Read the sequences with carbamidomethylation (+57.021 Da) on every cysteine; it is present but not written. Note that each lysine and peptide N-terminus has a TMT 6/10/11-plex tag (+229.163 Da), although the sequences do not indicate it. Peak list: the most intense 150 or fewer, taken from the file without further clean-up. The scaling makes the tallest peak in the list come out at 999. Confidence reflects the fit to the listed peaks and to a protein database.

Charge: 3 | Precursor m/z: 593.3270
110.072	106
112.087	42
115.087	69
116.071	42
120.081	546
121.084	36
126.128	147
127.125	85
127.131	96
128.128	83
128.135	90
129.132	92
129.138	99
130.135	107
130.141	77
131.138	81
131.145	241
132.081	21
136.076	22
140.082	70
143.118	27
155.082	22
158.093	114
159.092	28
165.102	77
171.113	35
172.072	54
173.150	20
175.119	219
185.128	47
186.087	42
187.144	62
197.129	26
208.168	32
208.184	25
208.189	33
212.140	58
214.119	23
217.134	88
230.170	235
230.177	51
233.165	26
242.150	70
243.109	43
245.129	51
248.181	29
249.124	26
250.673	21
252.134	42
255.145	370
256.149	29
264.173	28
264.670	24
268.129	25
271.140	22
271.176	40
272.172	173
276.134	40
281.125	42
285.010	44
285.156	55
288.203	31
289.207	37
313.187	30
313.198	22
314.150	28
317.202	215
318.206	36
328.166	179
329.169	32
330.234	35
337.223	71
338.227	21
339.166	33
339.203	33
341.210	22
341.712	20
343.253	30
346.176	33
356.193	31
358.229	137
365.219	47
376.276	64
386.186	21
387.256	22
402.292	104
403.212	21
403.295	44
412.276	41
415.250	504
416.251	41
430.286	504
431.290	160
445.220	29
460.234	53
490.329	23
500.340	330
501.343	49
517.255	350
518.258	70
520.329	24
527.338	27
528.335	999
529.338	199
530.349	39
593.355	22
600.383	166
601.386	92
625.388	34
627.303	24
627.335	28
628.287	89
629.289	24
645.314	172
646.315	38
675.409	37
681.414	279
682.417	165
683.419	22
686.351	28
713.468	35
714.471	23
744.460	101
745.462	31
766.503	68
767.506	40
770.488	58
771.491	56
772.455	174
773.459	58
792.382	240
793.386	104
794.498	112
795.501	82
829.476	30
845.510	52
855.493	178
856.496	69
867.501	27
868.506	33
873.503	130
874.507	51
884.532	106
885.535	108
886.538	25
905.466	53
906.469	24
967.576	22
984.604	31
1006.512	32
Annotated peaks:
imm(R-NH3) 112.087
imm(F) 120.081
imm(F) iso1 121.084
reporter ion 126.128
reporter ion 127.125
reporter ion 127.131
reporter ion 128.128
reporter ion 128.135
reporter ion 129.132
reporter ion 129.138
reporter ion 130.135
reporter ion 130.141
reporter ion 131.138
reporter ion 131.145
internal GL-CO 143.118
y1-NH3 158.093
internal GL 171.113
y1 175.119
internal QG 186.087
internal PF-CO 217.134
tag ion 230.170
internal QGG 243.109
internal PF 245.129
internal FT 249.124
y2-NH3 255.145
y2-NH3 iso1 256.149
y2 272.172
internal FQ 276.134
internal PFT-H2O 328.166
internal PFT-H2O iso1 329.169
a1 330.234
internal PFT 346.176
b1 358.229
y3-NH3 386.186
a2 387.256
y3 403.212
b2 415.250
b2 iso1 416.251
y4 460.234
a3 500.340
a3 iso1 501.343
y5 517.255
y5 iso1 518.258
b3 528.335
b3 iso1 529.338
b4 625.388
y6-NH3 628.287
y6-NH3 iso1 629.289
y6 645.314
y6 iso1 646.315
a5 744.460
a5 iso1 745.462
b5 772.455
b5 iso1 773.459
y7 792.382
y7 iso1 793.386
a6 845.510
b6-H2O 855.493
b6-H2O iso1 856.496
b6 873.503
b6 iso1 874.507
y8 905.466
y8 iso1 906.469
y9 1006.512
Peptide: QGLPFTIFQGGMPR
Conf.: confident, 99%
PTMs: only the fixed ones | Chemical formula: C79[13C]4H129N20[15N]O20S | Monoisotopic mass: 1776.9548 Da | Mass error: +2.5 ppm | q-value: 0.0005 | Source protein: LLGL scribble cell polarity complex component 2 (LLGL2, Q6P1M3) | Residues: 293-306 | Neutral mass: 1776.959 Da | Order not fixed by the main ion series: none

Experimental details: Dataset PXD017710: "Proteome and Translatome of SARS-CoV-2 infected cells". Organism of origin: Homo sapiens. Sample details: run type: fraction series; material: cells; fraction: 8. The protein sample was treated with trypsin for digestion. The peptide ions were fragmented by HCD; the mass spectrometer was Q Exactive HF.